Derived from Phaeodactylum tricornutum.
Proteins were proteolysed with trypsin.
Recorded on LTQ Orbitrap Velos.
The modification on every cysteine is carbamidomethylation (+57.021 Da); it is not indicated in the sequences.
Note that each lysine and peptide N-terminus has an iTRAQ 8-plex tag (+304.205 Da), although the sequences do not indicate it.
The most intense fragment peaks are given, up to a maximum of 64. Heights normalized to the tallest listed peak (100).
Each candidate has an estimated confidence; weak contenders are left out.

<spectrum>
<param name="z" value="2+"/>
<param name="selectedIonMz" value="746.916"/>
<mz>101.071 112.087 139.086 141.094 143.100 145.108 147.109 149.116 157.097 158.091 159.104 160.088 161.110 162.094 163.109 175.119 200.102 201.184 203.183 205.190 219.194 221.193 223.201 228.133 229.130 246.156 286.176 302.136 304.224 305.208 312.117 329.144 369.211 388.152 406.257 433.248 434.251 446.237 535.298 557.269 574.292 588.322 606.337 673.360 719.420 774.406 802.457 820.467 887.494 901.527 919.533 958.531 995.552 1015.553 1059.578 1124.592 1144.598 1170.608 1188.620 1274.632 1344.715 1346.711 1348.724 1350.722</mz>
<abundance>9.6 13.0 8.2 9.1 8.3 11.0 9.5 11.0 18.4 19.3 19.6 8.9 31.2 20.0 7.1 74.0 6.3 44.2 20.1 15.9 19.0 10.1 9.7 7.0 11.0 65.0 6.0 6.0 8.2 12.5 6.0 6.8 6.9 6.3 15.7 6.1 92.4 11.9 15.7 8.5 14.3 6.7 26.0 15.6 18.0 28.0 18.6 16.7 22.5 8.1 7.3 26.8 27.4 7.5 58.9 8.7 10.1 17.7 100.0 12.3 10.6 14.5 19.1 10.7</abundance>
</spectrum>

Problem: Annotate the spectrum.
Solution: 175.119 [y1] | 246.156 [y2] | 446.237 [y4] | 574.292 [y5] | 673.360 [y6] | 774.406 [y7] | 887.494 [y8] | 958.531 [y9] | 1059.578 [y10] | 434.251 [b1] | 535.298 [b2] | 606.337 [b3] | 719.420 [b4] | 820.467 [b5] | 919.533 [b6] | 158.091 [y1-NH3] | 229.130 [y2-NH3] | 557.269 [y5-NH3] | 588.322 [b3-H2O] | 802.457 [b5-H2O] | 901.527 [b6-H2O] | 406.257 [a1] | 200.102 [internal QA] | 228.133 [internal VQ] | 286.176 [internal TAL] | 329.144 [internal QAE] | 101.071 [imm. Q] | 112.087 [imm. R-NH3]

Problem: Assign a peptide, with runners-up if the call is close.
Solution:
1. ETALTVQAEAR | secure, 99%

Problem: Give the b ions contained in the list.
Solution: b1, b2, b3, b4, b5 and b6.